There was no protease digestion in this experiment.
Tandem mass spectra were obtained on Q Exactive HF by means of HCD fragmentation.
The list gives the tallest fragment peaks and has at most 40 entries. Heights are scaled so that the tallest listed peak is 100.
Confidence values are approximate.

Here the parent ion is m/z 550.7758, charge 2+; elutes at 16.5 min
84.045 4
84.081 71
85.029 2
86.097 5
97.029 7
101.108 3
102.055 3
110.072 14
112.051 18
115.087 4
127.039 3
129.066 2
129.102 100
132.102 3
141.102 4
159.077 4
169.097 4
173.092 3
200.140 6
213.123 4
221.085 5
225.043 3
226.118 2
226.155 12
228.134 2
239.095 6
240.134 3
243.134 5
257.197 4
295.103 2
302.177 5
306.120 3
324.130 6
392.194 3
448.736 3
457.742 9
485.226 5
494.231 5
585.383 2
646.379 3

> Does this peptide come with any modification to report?
No, none.

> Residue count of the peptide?
Residues: 9.

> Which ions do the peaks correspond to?
84.05,immonium E-H2O
84.08,immonium K-NH3
86.10,immonium L/I
101.11,immonium K
102.06,immonium E
110.07,immonium H
132.10,y1
159.08,a2
243.13,y2-H2O
306.12,b3-H2O
324.13,b3
448.74,y7-H2O++
457.74,y7++
485.23,b8++
646.38,y5

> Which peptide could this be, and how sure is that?
* GEHMKKEEL (high, 95%)

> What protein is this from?
HSPB1-associated protein 1 (HSPBAP1, Q96EW2), residues 351 to 359.

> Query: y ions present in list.
y1, y5 and y7.

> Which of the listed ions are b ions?
b3 and b8.

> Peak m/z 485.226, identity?
m/z 485.226: b8++, the first 8 residues (GEHMKKEE), charge 2+.